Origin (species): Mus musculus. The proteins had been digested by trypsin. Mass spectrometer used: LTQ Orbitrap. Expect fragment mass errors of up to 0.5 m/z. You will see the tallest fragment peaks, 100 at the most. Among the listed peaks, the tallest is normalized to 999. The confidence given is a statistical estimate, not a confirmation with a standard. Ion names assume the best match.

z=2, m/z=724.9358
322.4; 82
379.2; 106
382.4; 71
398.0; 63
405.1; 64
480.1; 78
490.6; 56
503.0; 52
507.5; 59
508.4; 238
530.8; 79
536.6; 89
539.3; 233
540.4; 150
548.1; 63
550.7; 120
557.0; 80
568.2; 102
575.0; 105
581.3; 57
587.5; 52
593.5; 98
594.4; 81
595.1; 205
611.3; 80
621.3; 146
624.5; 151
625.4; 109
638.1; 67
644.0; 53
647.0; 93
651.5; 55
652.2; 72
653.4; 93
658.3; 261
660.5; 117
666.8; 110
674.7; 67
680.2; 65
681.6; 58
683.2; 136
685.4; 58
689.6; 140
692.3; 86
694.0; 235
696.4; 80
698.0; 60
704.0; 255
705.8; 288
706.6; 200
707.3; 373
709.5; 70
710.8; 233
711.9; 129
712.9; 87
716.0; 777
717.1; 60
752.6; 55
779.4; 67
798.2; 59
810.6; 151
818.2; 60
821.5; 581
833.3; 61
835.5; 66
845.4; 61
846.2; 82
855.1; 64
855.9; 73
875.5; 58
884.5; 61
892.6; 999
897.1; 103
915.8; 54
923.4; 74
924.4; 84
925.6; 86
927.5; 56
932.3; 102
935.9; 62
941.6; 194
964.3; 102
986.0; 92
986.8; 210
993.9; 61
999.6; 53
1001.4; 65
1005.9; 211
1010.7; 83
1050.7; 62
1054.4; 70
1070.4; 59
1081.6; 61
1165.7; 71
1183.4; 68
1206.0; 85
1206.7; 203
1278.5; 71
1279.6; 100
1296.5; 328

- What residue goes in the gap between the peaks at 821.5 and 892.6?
  The gap comes to 71.1. The residue that fits is alanine (A), residue mass 71.0.

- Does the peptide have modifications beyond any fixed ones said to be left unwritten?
  Yes, the peptide bears a heavy SILAC label on K13.

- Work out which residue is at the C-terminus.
  Lysine, symbol K.

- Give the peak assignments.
  379.2 y3 +LLK(+6)
508.4 y4 +E
621.3 y5 +L
821.5 y7 +SL
892.6 y8 +A
1005.9 y9 +L
1206.7 y11 +NS
941.6 b9
1296.5 b12 +ELL
875.5 y8-NH3
539.3 b5-H2O
611.3 b6-NH3
810.6 b8-H2O
923.4 b9-H2O
924.4 b9-NH3
1165.7 b11-H2O
1279.6 b12-NH3
716.0 p-H2O++

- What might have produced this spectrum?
  IENSLASLLELLK(+6) - near certain, 99%

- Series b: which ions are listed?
  b9 and b12.